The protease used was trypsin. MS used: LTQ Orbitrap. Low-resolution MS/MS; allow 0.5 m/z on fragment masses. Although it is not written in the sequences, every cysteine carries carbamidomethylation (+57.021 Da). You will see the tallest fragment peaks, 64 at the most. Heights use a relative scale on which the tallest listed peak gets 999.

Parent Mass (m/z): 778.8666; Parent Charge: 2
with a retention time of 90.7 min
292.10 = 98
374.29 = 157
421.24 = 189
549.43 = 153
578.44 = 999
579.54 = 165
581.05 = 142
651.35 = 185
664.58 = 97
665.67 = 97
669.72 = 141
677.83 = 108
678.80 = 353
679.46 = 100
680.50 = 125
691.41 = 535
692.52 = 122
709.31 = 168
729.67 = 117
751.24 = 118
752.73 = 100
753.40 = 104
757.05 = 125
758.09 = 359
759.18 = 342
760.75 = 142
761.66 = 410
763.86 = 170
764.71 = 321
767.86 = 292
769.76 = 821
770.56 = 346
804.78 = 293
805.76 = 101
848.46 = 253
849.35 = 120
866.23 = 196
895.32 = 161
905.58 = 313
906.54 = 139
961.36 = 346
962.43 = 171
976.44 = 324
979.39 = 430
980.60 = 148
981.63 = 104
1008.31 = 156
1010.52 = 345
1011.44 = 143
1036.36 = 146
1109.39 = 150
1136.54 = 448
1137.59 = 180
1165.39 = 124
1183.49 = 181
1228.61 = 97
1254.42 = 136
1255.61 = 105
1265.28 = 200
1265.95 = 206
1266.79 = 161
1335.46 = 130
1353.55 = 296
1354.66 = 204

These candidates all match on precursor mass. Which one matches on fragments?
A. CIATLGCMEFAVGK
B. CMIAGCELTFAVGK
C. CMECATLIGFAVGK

C, peptide CMECATLIGFAVGK.

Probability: 0.99
Fragment assignments:
- y6, 578.44
- parent-H2O^2, 769.76
- y7, 691.41
- y11, 1136.54
- b8, 979.39
- b8-H2O, 961.36
- y10, 976.44
- y9, 905.58
- b12, 1353.55
- b12+i, 1354.66
- b7, 866.23
- b3, 421.24
- b10, 1183.49
- y11+i, 1137.59
- b8-H2O+i, 962.43
- y6+i, 579.54
- y4, 374.29
- b9, 1036.36
- b4, 581.05
- y9+i, 906.54
- b11, 1254.42
- b12-H2O, 1335.46
- b10-H2O, 1165.39
- y7+i, 692.52
- b11+i, 1255.61
- b6, 753.40
- b2, 292.10